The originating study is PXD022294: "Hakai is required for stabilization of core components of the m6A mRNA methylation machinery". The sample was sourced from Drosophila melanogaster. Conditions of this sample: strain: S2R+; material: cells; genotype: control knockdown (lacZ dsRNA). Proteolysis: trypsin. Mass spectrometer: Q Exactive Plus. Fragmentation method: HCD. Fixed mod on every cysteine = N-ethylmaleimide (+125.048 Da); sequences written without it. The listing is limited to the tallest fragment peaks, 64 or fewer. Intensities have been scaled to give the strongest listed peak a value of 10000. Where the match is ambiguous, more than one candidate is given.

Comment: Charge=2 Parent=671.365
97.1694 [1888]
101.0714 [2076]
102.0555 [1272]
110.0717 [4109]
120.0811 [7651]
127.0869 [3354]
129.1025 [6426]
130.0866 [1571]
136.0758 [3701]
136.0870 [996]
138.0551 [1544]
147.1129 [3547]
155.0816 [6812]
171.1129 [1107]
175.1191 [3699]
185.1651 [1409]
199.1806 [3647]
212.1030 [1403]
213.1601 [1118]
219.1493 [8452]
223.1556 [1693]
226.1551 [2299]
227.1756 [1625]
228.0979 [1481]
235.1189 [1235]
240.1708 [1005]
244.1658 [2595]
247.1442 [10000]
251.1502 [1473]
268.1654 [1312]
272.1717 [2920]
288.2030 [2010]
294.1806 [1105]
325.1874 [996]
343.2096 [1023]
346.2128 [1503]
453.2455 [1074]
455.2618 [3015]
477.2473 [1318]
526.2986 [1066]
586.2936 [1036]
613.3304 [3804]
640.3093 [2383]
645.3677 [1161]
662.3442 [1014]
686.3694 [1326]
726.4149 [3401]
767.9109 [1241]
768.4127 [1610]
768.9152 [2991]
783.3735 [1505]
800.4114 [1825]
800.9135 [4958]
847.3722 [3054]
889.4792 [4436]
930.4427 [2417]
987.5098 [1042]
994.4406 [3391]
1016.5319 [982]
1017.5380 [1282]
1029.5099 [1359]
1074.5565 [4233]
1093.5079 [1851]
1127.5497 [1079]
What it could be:
* GPLGQYISAPNPK (99%)
PTMs: none
Chemical formula: C61H96N16O18
Matched intensity: 36%
Bonds covered: 10 of 12
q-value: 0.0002
Source protein: SD25546p (SMC6, Q9VCB8)
Stretches of unproven order: G1-P2, P10-N11
Peak labels:
101.07,imm Q
127.09,a2
129.10,y1-H2O
130.09,y1-NH3
136.08,imm Y
147.11,y1
155.08,b2
226.16,y2-H2O
240.17,a3
244.17,y2
268.17,b3
325.19,b4
453.25,b5
455.26,y4
526.30,y5
613.33,y6
726.41,y7
889.48,y8
1017.54,y9
1074.56,y10